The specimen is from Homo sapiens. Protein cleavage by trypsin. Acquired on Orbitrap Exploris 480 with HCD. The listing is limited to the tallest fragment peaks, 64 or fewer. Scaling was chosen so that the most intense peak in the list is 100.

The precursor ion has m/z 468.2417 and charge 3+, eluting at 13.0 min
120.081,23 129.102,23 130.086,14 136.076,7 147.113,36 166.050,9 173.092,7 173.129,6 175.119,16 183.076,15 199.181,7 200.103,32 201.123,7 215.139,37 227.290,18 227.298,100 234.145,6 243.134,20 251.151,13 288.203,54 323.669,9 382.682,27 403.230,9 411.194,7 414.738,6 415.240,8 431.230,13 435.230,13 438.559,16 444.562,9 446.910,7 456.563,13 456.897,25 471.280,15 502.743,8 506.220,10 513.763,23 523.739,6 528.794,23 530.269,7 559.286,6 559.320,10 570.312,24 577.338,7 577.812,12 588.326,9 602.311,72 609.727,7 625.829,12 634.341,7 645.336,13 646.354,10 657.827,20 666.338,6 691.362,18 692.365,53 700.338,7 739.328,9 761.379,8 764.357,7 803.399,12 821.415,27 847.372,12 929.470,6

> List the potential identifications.
AQM(+15.99)DLSGRGNPIK
Match confidence: confident, 99%
Next best: none found

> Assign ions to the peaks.
602.311 → y11++
147.113 → y1
200.103 → b2
570.312 → y11-CH4SO++
528.794 → y10++
129.102 → y1-H2O
657.827 → y12-NH3++
471.280 → y9++
183.076 → b2-NH3
130.086 → y1-NH3
444.562 → y12+++
634.341 → y12-CH4SO++
446.910 → parent-CH4SO+++
666.338 → y12++
414.738 → y8++
523.739 → b10++